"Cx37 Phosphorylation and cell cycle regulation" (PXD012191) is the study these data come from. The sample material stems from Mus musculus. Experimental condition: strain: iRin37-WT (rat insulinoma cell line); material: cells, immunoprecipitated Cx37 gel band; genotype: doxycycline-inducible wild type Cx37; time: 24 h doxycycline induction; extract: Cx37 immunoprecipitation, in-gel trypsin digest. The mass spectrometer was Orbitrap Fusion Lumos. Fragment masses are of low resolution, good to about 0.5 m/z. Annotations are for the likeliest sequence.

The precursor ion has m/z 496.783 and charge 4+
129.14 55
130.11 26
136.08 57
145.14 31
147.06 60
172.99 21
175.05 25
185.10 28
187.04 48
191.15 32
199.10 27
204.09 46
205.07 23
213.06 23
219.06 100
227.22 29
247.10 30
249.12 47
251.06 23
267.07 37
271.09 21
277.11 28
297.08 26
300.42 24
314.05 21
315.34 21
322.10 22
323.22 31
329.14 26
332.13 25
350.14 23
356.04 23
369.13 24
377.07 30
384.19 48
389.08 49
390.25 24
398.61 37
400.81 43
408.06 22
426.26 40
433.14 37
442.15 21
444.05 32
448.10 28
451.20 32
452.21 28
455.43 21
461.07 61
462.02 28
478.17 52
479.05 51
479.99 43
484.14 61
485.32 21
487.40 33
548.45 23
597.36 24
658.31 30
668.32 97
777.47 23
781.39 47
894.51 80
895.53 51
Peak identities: 147.06 y1; 484.14 y3; 597.36 y4; 668.32 y5; 781.39 y6; 894.51 y7; 332.13 y8^3; 187.04 b2; 777.47 y13-H2O^2; 487.40 b9-H2O^2; 485.32 y3 isotope; 895.53 y7 isotope
Ranking: {"VSLLVS(+79.97)QALVLLAIT(+79.97)RK": "80%", "VS(+79.97)LLVSQALVLLAIT(+79.97)RK": "20%"}
Too few site-determining ions to place the modification firmly.